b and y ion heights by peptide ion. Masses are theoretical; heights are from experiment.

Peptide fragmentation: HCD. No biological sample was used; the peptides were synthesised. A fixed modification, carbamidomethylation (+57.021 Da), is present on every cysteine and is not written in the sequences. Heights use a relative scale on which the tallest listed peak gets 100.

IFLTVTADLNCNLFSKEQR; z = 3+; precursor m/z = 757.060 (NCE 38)
175.119 ... 41 y1; 261.160 ... 100 b2; 303.178 ... 46 y2;
374.244 ... 4 b3; 432.220 ... 23 y3; 560.315 ... 16 y4;
591.290 ... 6 y9²⁺; 647.347 ... 46 y5; 704.854 ... 6 y11²⁺;
762.367 ... 11 y12²⁺; 794.416 ... 52 y6; 797.886 ... 6 y13²⁺;
848.410 ... 20 y14²⁺; 907.500 ... 22 y7; 948.468 ... 19 y16²⁺;
1021.543 ... 25 y8; 1181.573 ... 29 y9; 1295.616 ... 29 y10;
1408.700 ... 9 y11; 1523.727 ... 5 y12; 1594.764 ... 4 y13

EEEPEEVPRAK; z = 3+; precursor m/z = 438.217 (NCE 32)
147.113 ... 6 y1; 218.150 ... 2 y2; 236.156 ... 13 y4²⁺;
259.092 ... 20 b2; 285.690 ... 6 y5²⁺; 350.211 ... 3 y6²⁺;
374.251 ... 4 y3; 388.135 ... 2 b3; 414.732 ... 6 y7²⁺;
463.259 ... 74 y8²⁺; 471.304 ... 100 y4; 485.188 ... 1 b4;
527.780 ... 1 y9²⁺; 570.372 ... 28 y5; 614.230 ... 2 b5;
699.415 ... 43 y6; 743.273 ... 1 b6; 828.457 ... 31 y7;
925.510 ... 2 y8

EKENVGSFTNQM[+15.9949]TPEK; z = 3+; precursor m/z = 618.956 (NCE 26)
147.113 ... 26 y1; 258.145 ... 10 b2; 276.155 ... 5 y2;
373.208 ... 84 y3; 375.179 ... 20 y6²⁺; 387.187 ... 7 b3;
432.200 ... 40 y7²⁺; 446.214 ... 3 b8²⁺; 474.256 ... 34 y4;
482.724 ... 52 y8²⁺; 496.738 ... 18 b9²⁺; 501.230 ... 12 b4;
553.759 ... 6 b10²⁺; 556.258 ... 29 y9²⁺; 599.774 ... 7 y10²⁺;
600.299 ... 30 b5; 617.789 ... 14 b11²⁺; 621.291 ... 71 y5;
628.285 ... 14 y11²⁺; 657.320 ... 11 b6; 677.819 ... 4 y12²⁺;
691.306 ... 11 b12²⁺; 741.830 ... 7 b13²⁺; 744.352 ... 32 b7;
749.350 ... 62 y6; 790.357 ... 5 b14²⁺; 863.393 ... 100 y7;
863.409 ... 100 y15²⁺; 891.421 ... 30 b8; 964.440 ... 49 y8;
992.468 ... 9 b9; 1106.511 ... 4 b10; 1111.509 ... 8 y9;
1198.541 ... 4 y10

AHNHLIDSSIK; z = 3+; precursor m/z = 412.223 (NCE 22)
147.113 ... 29 y1; 209.103 ... 25 b2; 230.606 ... 19 b4²⁺;
260.197 ... 5 y2; 287.148 ... 67 b5²⁺; 323.146 ... 5 b3;
331.690 ... 5 y6²⁺; 343.690 ... 24 b6²⁺; 347.229 ... 3 y3;
388.232 ... 19 y7²⁺; 401.204 ... 30 b7²⁺; 434.261 ... 27 y4;
444.720 ... 8 b8²⁺; 456.761 ... 1 y8²⁺; 460.205 ... 85 b4;
488.236 ... 18 b9²⁺; 513.783 ... 58 y9²⁺; 544.778 ... 3 b10²⁺;
549.288 ... 100 y5; 573.289 ... 35 b5; 582.312 ... 21 y10²⁺;
662.372 ... 98 y6; 686.373 ... 3 b6; 775.456 ... 14 y7;
801.400 ... 1 b7; 912.515 ... 1 y8; 975.464 ... 10 b9

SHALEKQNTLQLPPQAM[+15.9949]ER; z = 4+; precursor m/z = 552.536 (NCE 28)
175.119 ... 6 y1; 225.098 ... 15 b2; 296.135 ... 8 b3;
374.176 ... 12 y6²⁺; 409.219 ... 8 b4; 422.703 ... 100 y7²⁺;
451.197 ... 5 y3; 505.257 ... 12 b9²⁺; 522.234 ... 20 y4;
538.262 ... 13 b5; 543.274 ... 14 y9²⁺; 561.799 ... 15 b10²⁺;
599.816 ... 3 y10²⁺; 625.828 ... 70 b11²⁺; 650.293 ... 18 y5;
678.342 ... 9 b18³⁺; 682.370 ... 66 b12²⁺; 730.896 ... 3 b13²⁺;
747.345 ... 85 y6; 771.391 ... 5 y13²⁺; 843.452 ... 3 b15²⁺;
844.398 ... 25 y7; 908.458 ... 3 b8

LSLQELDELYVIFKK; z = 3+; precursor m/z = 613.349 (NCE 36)
147.113 ... 29 y1; 201.123 ... 76 b2; 275.208 ... 72 y2;
399.250 ... 7 y6²⁺; 422.276 ... 98 y3; 442.266 ... 6 b4;
535.360 ... 99 y4; 571.309 ... 19 b5; 634.429 ... 80 y5;
797.492 ... 100 y6; 910.576 ... 43 y7; 928.462 ... 16 b8;
1039.619 ... 32 y8; 1154.646 ... 52 y9; 1267.730 ... 45 y10;
1396.772 ... 26 y11

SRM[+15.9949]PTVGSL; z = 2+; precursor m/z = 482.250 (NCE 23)
132.102 ... 44 y1; 219.134 ... 47 y2; 244.140 ... 4 b2;
276.155 ... 33 y3; 295.142 ... 3 b5²⁺; 344.676 ... 3 b6²⁺;
373.187 ... 9 b7²⁺; 375.224 ... 9 y4; 391.176 ... 13 b3;
416.703 ... 41 b8²⁺; 476.271 ... 1 y5; 488.229 ... 1 b4;
573.324 ... 9 y6; 589.276 ... 26 b5; 688.345 ... 100 b6;
720.360 ... 4 y7; 745.366 ... 59 b7; 832.398 ... 57 b8

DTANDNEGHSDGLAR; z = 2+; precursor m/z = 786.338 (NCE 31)
175.119 ... 31 y1; 217.082 ... 45 b2; 246.156 ... 24 y2;
406.704 ... 17 y8²⁺; 416.262 ... 94 y4; 531.289 ... 22 y5;
585.760 ... 20 y11²⁺; 618.321 ... 76 y6; 642.782 ... 60 y12²⁺;
678.300 ... 69 y13²⁺; 728.824 ... 36 y14²⁺; 755.379 ... 37 y7;
760.274 ... 23 b7; 812.401 ... 100 y8; 941.444 ... 40 y9;
1055.486 ... 59 y10; 1156.414 ... 20 b11; 1170.513 ... 58 y11;
1284.556 ... 28 y12

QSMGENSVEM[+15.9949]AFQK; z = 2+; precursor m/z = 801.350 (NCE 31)
147.113 ... 43 y1; 216.098 ... 39 b2; 275.171 ... 45 y2;
347.138 ... 16 b3; 404.160 ... 7 b4; 422.240 ... 47 y3;
493.277 ... 44 y4; 533.202 ... 7 b5; 640.312 ... 41 y5;
769.355 ... 100 y6; 868.423 ... 46 y7; 955.455 ... 74 y8;
1069.498 ... 60 y9; 1198.541 ... 9 y10; 1255.562 ... 53 y11;
1386.603 ... 27 y12

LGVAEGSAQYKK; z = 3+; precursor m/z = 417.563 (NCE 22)
147.113 ... 2 y1; 171.113 ... 13 b2; 270.181 ... 4 b3;
275.208 ... 1 y2; 391.214 ... 6 y7²⁺; 438.271 ... 2 y3;
455.735 ... 8 y8²⁺; 491.254 ... 48 y9²⁺; 540.788 ... 37 y10²⁺;
566.330 ... 1 y4; 569.299 ... 100 y11²⁺; 781.420 ... 7 y7;
910.463 ... 2 y8; 981.500 ... 3 y9

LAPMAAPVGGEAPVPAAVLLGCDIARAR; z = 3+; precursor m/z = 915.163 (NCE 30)
175.119 ... 3 y1; 185.128 ... 1 b2; 246.156 ... 1 y2;
282.181 ... 4 b3; 293.693 ... 1 y5²⁺; 402.257 ... 1 y3;
413.222 ... 3 b4; 459.732 ... 1 y8²⁺; 473.294 ... 1 y4;
484.259 ... 10 b5; 555.296 ... 9 b6; 572.816 ... 1 y10²⁺;
586.378 ... 7 y5; 652.349 ... 1 b7; 701.405 ... 1 y6;
741.914 ... 4 y14²⁺; 751.417 ... 1 b8; 791.448 ... 1 y15²⁺;
808.439 ... 1 b9; 839.975 ... 14 y16²⁺; 861.436 ... 1 y7;
865.460 ... 1 b10; 875.493 ... 11 y17²⁺; 918.457 ... 1 y8;
940.015 ... 3 y18²⁺; 968.525 ... 8 y19²⁺; 997.036 ... 23 y20²⁺;
1031.542 ... 1 y9; 1046.570 ... 7 y21²⁺; 1065.540 ... 1 b12;
1095.097 ... 100 y22²⁺; 1130.615 ... 15 y23²⁺; 1144.625 ... 1 y10;
1166.134 ... 8 y24²⁺; 1231.654 ... 2 y25²⁺; 1243.694 ... 1 y11;
1280.180 ... 1 y26²⁺; 1314.731 ... 1 y12; 1482.821 ... 1 y14;
1678.942 ... 1 y16

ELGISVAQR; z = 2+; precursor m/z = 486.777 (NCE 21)
175.119 ... 4 y1; 243.134 ... 15 b2; 280.661 ... 1 y5²⁺;
300.155 ... 10 b3; 303.178 ... 5 y2; 337.203 ... 2 y6²⁺;
365.714 ... 5 y7²⁺; 374.215 ... 27 y3; 413.239 ... 6 b4;
422.256 ... 2 y8²⁺; 473.283 ... 16 y4; 500.271 ... 1 b5;
560.315 ... 100 y5; 599.340 ... 1 b6; 670.377 ... 1 b7;
673.399 ... 4 y6; 730.421 ... 34 y7; 798.436 ... 1 b8;
843.505 ... 1 y8

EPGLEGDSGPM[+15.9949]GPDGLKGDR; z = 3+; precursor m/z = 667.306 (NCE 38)
175.119 ... 60 y1; 227.103 ... 10 b2; 284.124 ... 5 b3;
290.146 ... 4 y2; 323.188 ... 7 y6²⁺; 347.167 ... 45 y3;
397.208 ... 7 b4; 429.227 ... 9 y8²⁺; 457.738 ... 27 y9²⁺;
475.262 ... 28 y4; 531.256 ... 7 y10²⁺; 579.782 ... 29 y11²⁺;
588.346 ... 6 y5; 608.293 ... 15 y12²⁺; 645.368 ... 64 y6;
651.809 ... 23 y13²⁺; 737.833 ... 7 y15²⁺; 760.395 ... 12 y7;
802.354 ... 5 y16²⁺; 842.353 ... 9 b9; 857.448 ... 52 y8;
914.469 ... 100 y9; 1061.504 ... 11 y10; 1158.557 ... 7 y11;
1215.579 ... 5 y12